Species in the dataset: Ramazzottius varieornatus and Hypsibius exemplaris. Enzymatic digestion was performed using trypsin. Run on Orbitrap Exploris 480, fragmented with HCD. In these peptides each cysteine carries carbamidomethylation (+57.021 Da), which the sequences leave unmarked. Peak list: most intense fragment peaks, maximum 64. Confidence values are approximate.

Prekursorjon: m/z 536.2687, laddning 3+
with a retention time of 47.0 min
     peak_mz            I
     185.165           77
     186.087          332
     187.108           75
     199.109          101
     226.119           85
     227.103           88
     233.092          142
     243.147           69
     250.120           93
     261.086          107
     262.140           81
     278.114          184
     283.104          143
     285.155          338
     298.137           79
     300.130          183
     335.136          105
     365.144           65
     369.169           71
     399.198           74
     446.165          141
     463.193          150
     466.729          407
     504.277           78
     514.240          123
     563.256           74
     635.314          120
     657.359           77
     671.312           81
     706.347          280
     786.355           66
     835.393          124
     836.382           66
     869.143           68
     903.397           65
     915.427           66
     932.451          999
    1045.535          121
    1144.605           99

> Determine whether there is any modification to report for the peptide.
No, nothing to report.

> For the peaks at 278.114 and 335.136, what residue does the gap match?
The peaks are 57.022 apart, matching glycine (G) with residue mass 57.021.

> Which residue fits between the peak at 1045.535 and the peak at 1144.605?
Taking the difference yields 99.070, in agreement with valine (V), residue mass 99.068.

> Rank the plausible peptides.
1. YNGQVLPEAMNKDK | 0.99

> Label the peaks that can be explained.
internal GQ 186.09, y3-NH3++ 187.11, internal PE-CO 199.11, internal PE 227.10, internal NK 243.15, a2 250.12, b2-NH3 261.09, y2 262.14, b2 278.11, internal GQV 285.16, internal NGQ 300.13, b3 335.14, internal NGQV 399.20, b4-NH3 446.17, b4 463.19, y8++ 466.73, y4 504.28, y5 635.31, y7 835.39, y8-NH3 915.43, y8 932.45, y9 1045.54, y10 1144.61

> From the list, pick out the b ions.
b2, b3 and b4.